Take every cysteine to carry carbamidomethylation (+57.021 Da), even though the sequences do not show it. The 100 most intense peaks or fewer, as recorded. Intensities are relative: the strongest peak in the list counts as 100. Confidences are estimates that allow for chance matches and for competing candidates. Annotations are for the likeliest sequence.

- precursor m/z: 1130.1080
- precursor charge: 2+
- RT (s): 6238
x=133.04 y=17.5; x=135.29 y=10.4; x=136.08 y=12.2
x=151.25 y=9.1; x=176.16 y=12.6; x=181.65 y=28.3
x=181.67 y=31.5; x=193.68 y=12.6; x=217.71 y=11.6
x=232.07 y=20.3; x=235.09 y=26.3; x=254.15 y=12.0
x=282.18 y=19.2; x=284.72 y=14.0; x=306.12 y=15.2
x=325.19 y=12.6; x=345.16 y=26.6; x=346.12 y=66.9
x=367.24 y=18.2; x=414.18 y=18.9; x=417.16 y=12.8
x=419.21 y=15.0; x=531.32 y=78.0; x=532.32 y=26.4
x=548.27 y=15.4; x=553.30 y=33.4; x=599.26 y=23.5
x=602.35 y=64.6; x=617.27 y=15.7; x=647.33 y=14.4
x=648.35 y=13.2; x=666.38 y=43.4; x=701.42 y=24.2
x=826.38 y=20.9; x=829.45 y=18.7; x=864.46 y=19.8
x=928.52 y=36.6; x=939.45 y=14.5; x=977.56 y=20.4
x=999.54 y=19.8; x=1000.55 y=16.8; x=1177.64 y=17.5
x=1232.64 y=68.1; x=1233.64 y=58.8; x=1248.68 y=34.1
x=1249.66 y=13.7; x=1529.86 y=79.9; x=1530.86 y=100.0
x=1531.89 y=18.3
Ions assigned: 133.04 [imm C(cam)], 136.08 [imm Y], 282.18 [internal IPA], 345.16 [b3], 346.12 [internal CGQ], 417.16 [internal ACGQ], 531.32 [y5], 532.32 [y5 iso1], 553.30 [internal PAIAAE], 599.26 [b6-H2O], 602.35 [y6], 617.27 [b6], 701.42 [y7], 977.56 [y9], 1177.64 [y11], 1248.68 [y12], 1529.86 [y15], 1530.86 [y15 iso1]
Interpretation: IACGQSIPAIAAELYVAPSTVK
Confidence in the match: good, 90%
Modified residues: only the fixed ones; Formula: C101H167N25O31S; Calculated monoisotopic mass: 2258.1981 Da; Intensity explained: 50%; Backbone bonds with an ion: 9 of 21; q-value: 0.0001; Neutral mass: 2258.201 Da; Stretches of unproven order: I1-C3, G4-S6, P8-I10, A12-E13, L14-Y15, P18-K22

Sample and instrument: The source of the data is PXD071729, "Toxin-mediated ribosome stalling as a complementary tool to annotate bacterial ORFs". organism=Mycobacterium tuberculosis H37Rv. Protein digestion was performed with trypsin. The mass spectrometer was Orbitrap Eclipse.